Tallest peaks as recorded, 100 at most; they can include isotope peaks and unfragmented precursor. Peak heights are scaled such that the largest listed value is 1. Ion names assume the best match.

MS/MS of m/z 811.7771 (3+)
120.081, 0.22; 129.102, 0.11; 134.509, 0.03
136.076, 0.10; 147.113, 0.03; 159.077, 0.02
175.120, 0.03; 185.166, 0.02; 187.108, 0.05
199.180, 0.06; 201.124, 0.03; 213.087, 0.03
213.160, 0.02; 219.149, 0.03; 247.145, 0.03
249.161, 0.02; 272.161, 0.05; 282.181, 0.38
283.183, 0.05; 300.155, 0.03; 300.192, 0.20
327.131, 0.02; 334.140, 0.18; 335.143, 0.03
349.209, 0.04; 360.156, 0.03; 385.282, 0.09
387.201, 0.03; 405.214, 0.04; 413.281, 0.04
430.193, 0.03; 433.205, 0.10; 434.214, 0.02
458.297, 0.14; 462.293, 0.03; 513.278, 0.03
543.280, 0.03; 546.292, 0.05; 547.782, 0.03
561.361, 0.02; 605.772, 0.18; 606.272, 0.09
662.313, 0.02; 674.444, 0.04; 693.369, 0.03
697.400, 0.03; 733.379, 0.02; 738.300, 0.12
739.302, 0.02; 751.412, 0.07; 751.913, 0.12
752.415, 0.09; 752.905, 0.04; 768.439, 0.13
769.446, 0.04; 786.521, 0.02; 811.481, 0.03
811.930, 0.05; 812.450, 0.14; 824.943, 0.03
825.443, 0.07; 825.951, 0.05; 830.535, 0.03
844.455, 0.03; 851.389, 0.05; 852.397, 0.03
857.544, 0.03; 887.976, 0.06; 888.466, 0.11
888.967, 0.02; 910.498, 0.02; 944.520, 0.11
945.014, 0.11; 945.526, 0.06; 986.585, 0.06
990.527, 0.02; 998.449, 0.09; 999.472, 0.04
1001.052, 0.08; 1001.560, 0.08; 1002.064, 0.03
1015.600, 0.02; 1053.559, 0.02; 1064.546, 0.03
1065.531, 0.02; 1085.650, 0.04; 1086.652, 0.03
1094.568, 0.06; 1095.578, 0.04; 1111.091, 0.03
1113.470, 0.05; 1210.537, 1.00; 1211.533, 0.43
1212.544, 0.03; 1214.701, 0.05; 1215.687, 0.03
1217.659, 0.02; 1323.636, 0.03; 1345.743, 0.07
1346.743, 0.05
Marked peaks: imm(F) = 120.08; y1-H2O = 129.10; y1 = 147.11; a2 = 159.08; int VEA = 300.16; b3 = 334.14; b3+i = 335.14; int MEV = 360.16; a4 = 405.21; int LSDN = 430.19; b4 = 433.21; y4 = 458.30; b5 = 546.29; y7 = 786.52; y15^2 = 844.46; y8 = 857.54; y16^2 = 887.98; y17^2 = 944.52; y17^2+i = 945.01; y9 = 986.59; y18^2 = 1001.05; y18^2+i = 1001.56; y18^2+2i = 1002.06; y10 = 1085.65; y10+i = 1086.65; y11 = 1214.70; y12 = 1345.74; y12+i = 1346.74
Suggested sequence: ADFVILSDNIMEVEASKIPTIK [very likely, 90%]
Modified residues: none
Formula: C109H181N25O35S
Error: +9.1 ppm
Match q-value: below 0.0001
Protein match: Amidohydrolase 3 (Celly_2288, F0RGB7)
Location: 506-527

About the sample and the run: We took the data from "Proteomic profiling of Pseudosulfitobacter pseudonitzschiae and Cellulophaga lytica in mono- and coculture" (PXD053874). Species listed for the study: Cellulophaga lytica and Pseudosulfitobacter pseudonitzschiae. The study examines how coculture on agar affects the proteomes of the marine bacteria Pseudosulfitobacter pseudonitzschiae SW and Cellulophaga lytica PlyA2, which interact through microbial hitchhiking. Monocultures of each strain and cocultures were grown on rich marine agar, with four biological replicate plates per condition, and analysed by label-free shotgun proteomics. The protease used was trypsin. Acquisition details: instrument Orbitrap Exploris 480, fragmentation HCD.